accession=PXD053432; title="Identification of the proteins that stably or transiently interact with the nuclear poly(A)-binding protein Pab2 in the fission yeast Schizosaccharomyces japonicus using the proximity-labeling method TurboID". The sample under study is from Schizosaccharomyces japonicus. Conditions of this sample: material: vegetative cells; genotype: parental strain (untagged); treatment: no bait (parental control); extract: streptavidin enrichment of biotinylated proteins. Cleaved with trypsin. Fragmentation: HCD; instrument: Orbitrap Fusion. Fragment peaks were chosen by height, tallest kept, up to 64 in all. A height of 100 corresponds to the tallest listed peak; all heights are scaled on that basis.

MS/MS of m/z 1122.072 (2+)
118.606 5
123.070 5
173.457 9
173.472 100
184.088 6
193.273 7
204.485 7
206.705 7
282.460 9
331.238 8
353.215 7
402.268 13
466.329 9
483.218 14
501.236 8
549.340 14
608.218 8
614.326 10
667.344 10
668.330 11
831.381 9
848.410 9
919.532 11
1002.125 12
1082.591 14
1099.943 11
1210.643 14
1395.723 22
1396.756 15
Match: VAENSIAYGQQYQELFAIAK
Estimated confidence: 90%
PTMs: none
Source protein: Pyruvate kinase (pyk1, B6K173)
Protein's organism: Schizosaccharomyces japonicus
Measured neutral mass: 2242.129 Da
Residues the ladder does not order: V1-S5, A7-Y8, G9-Q10, Q13-L15, I18-K20
Matched peaks: 331.238 is y3, 402.268 is y4, 483.218 is b5-H2O, 501.236 is b5, 549.340 is y5, 614.326 is b6, 667.344 is b7-H2O, 668.330 is b7-NH3, 831.381 is b8-NH3, 848.410 is b8, 919.532 is y8, 1082.591 is y9, 1210.643 is y10, 1395.723 is y12